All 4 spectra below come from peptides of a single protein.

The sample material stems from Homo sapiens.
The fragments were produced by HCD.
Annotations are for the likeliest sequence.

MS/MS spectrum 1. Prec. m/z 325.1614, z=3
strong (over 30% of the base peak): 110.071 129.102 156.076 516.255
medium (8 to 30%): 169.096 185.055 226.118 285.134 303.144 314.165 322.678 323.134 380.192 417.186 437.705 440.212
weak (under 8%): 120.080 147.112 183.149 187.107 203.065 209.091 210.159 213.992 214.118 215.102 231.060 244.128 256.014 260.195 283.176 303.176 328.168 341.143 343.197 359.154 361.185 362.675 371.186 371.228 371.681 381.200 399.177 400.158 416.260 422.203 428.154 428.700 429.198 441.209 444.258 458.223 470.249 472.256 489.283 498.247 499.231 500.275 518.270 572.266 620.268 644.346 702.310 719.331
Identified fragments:
- y1 +H, 156.076
- y2 +F, 303.144
- y3 +N, 417.186
- y4 +V, 516.255
- y5 +K, 644.346
- y5²⁺, 322.678
- y6²⁺ +D, 380.192
- y7²⁺ +D, 437.705
- b2 +VD, 215.102
- b4 +DK, 458.223
- y2-H2O, 285.134
- y3-H2O, 399.177
- y3-NH3, 400.158
- y4-H2O, 498.247
- y4-NH3, 499.231
- y5-NH3²⁺, 314.165
- y6-H2O²⁺, 371.186
- y6-NH3²⁺, 371.681
- y7-H2O²⁺, 428.700
- b4-H2O, 440.212
- a2, 187.107
- internal DD-CO, 203.065
- internal VN, 214.118
- internal DD, 231.060
- internal DK, 244.128
- internal DKV, 343.197
- internal DDK, 359.154
- internal VNF, 361.185
- internal KVNF, 489.283
- H immonium, 110.071
- F immonium, 120.080
Call: VDDKVNFH
How sure: 99%
Close rivals: nothing close

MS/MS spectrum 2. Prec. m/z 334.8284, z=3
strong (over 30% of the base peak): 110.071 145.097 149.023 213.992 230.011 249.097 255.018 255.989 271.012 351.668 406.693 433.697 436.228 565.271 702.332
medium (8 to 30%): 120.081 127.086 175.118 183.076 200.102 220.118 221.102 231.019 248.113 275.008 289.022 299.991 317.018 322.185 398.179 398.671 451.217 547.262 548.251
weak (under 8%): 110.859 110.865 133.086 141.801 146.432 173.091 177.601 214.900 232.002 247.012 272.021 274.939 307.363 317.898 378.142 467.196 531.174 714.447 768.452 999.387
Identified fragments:
- y1 +R, 175.118
- y2 +F, 322.185
- y3 +N, 436.228
- y4 +E, 565.271
- y5 +H, 702.332
- y5²⁺, 351.668
- y7²⁺ +AQ, 451.217
- b2 +TA, 173.091
- y4-H2O, 547.262
- y6-H2O²⁺, 406.693
- a2, 145.097
- internal AQ, 200.102
- H immonium, 110.071
- F immonium, 120.081
Call: TAQHENFR
How sure: 99%
Close rivals: nothing close

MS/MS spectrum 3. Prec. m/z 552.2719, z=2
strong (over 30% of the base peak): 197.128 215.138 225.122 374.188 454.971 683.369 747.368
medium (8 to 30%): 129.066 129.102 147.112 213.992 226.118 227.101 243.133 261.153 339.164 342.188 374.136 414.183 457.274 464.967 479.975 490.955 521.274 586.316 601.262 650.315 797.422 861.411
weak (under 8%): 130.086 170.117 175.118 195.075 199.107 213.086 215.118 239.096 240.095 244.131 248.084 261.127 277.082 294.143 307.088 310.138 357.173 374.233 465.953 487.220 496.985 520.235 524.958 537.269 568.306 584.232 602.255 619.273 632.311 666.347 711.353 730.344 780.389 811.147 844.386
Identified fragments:
- y1 +K, 147.112
- y2 +N, 261.153
- y4 +M(ox)L, 521.274
- y5 +E, 650.315
- y6 +P, 747.368
- y6²⁺, 374.188
- y7 +N, 861.411
- b2 +EI, 243.133
- b3 +N, 357.173
- y1-H2O, 129.102
- y1-NH3, 130.086
- y2-NH3, 244.131
- y4-CH4SO, 457.274
- y5-CH4SO, 586.316
- y5-H2O, 632.311
- y6-CH4SO, 683.369
- y6-NH3, 730.344
- y6-CH4SO²⁺, 342.188
- y7-NH3, 844.386
- b2-H2O, 225.122
- b3-H2O, 339.164
- a2, 215.138
- internal PE-CO, 199.107
- internal PE, 227.101
- internal M(ox)L, 261.127
- internal PEM(ox), 374.136
- internal PEM(ox)L, 487.220
- internal PEM(ox)LN, 601.262
Call: EINPEM(ox)LNK
How sure: 99%
Close rivals: nothing close

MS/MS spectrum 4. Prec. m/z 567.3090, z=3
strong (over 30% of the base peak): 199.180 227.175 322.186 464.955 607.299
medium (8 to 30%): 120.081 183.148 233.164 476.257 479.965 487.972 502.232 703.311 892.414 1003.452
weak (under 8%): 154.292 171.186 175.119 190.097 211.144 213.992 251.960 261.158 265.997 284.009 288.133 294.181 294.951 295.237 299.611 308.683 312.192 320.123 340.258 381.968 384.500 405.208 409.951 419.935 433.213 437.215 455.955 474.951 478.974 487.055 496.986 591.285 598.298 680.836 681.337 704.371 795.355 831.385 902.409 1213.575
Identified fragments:
- y1 +R, 175.119
- y2 +F, 322.186
- y3 +N(deam), 437.215
- y5 +HE, 703.311
- y7 +AQ, 902.409
- y8 +T, 1003.452
- y8²⁺, 502.232
- y10²⁺ +PL, 607.299
- y11²⁺ +F, 680.836
- b2 +LL, 227.175
- b3 +L, 340.258
- y10-H2O²⁺, 598.298
- a2, 199.180
- internal PL-CO, 183.148
- internal PL, 211.144
- internal LF-CO, 233.164
- internal LF, 261.158
- internal PLT-H2O, 294.181
- internal PLT, 312.192
- F immonium, 120.081
Call: LLLFPLTAQHEN(deam)FR
How sure: 99%
Close rivals: nothing close

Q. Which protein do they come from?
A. Ubiquitin carboxyl-terminal hydrolase isozyme L1 (UCHL1, P09936).

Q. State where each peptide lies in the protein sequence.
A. EINPEMLNK (7-15), LLLFPLTAQHENFR (50-63), TAQHENFR (56-63), VDDKVNFH (154-161).

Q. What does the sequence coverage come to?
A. 31 out of 223 residues (14%).